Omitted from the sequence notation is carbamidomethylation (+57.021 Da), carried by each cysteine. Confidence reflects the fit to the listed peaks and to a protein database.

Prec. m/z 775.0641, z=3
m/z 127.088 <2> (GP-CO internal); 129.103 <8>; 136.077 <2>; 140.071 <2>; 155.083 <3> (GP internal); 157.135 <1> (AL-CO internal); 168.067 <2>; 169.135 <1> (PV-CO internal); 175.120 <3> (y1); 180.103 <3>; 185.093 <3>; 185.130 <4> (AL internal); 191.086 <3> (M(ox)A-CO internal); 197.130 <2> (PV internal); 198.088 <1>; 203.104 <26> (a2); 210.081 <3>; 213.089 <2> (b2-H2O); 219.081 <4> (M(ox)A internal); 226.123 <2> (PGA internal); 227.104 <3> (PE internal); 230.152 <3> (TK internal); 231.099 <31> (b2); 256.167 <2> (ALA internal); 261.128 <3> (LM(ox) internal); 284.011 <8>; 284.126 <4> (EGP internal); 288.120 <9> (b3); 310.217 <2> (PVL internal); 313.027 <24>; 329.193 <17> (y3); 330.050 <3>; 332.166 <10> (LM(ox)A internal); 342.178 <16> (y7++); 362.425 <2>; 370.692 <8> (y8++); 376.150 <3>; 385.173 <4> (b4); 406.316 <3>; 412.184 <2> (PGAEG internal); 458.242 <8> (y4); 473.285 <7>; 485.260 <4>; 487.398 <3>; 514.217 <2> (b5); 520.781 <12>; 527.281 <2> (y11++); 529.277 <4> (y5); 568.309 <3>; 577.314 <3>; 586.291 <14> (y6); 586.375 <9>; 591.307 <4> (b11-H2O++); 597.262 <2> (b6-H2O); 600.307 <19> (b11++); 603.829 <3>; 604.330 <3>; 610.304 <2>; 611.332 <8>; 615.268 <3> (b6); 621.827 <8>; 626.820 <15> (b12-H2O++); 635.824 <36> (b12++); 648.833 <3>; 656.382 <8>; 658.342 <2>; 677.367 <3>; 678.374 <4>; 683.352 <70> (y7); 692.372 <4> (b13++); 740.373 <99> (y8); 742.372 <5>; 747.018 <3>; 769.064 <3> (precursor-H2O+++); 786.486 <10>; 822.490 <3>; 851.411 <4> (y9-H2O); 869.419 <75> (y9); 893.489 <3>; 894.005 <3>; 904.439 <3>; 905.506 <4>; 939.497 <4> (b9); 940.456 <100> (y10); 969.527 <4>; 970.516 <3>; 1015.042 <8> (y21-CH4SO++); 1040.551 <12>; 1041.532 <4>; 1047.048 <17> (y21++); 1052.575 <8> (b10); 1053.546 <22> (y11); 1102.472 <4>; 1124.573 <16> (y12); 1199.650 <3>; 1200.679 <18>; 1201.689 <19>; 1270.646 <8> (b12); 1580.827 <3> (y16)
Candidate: TEGPETKPVLM(ox)ALAEGPGAEGPR
Estimated probability: 0.99
Elemental formula: C99H163N27O35S | Calculated monoisotopic mass: 2322.1526 Da | Organism: Homo sapiens | Observed mass: 2322.170 Da | Order not fixed by the main ion series: T1-E2, P8-V9, G21-P22

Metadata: The sample originates from Homo sapiens. Fragmentation technique: HCD.